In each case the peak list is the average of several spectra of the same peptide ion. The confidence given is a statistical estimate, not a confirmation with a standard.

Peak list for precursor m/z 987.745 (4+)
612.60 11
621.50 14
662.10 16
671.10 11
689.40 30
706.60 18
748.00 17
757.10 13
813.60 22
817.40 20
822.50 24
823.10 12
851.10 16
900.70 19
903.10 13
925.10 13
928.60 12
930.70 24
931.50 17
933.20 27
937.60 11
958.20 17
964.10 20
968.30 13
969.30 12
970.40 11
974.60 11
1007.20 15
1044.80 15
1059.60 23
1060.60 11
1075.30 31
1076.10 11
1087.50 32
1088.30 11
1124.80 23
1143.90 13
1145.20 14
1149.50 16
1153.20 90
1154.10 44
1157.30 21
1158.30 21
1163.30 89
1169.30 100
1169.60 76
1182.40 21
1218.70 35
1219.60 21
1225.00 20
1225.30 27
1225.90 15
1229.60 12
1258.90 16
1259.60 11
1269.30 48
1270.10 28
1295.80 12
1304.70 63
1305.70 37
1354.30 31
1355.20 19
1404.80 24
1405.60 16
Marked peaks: y6+ = 689.40, y7+ = 817.40, y8+ = 930.70, y9+ = 1059.60, y11+ = 1229.60, y18++ = 1075.30, y19++ = 1124.80, y20++ = 1153.20, y21++ = 1218.70, y22++ = 1269.30, y23++ = 1304.70, y24++ = 1354.30, y25++ = 1404.80, y31+++ = 1169.30, b11++ = 621.50, b12++ = 671.10, b13++ = 706.60, b14++ = 757.10, b15++ = 822.50, b16++ = 851.10, b17++ = 900.70, b29+++ = 1087.50, y15++ or y24+++ = 903.10, y9+ isotope = 1060.60
Possible peptides: {"SDLKPSLYVHTVATMGVNTEYFQHAVEIQGEVQTR": "almost certain, 99%"}
Theoretical neutral mass: 3946.9524 Da | Intensity explained: 47% | Order taken from the database: S1-K4, P5-H10, N18-H24, A25-V26, G30-R35

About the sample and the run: Origin (species): Gallus gallus. Frag. method: CID. Fragment m/z values are accurate only to about 0.5.